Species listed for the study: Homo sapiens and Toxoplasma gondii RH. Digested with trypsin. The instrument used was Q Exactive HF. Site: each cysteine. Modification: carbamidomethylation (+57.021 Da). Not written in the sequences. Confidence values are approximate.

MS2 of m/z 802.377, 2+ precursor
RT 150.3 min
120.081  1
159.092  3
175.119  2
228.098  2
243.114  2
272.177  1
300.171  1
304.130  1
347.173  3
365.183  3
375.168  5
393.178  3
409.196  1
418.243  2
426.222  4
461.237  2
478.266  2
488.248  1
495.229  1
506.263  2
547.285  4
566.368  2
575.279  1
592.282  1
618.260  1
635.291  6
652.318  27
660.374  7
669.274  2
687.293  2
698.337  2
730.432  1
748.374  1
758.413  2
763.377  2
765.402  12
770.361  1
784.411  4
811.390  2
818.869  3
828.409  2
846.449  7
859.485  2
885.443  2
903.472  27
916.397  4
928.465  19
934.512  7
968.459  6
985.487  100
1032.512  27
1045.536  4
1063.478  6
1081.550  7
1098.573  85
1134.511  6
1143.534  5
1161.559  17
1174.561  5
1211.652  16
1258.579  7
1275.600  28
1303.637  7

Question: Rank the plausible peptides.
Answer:
1. AAWNEEGWLETAAR	99%

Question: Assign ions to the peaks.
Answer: 1275.600 -> y11; 903.472 -> y8; 1032.512 -> y9; 1161.559 -> y10; 1258.579 -> y11-NH3; 846.449 -> y7; 660.374 -> y6; 547.285 -> y5; 159.092 -> imm W; 418.243 -> y4; 175.119 -> y1; 300.171 -> y3-NH3
Likely co-fragmented peptide: ASSFILGYLPEHNR/2 at m/z 802.42, with 393.178 -> b4; 426.222 -> y3; 506.263 -> b5; 652.318 -> y5; 765.402 -> y6; 928.465 -> y7; 985.487 -> y8; 1098.573 -> y9; 1211.652 -> y10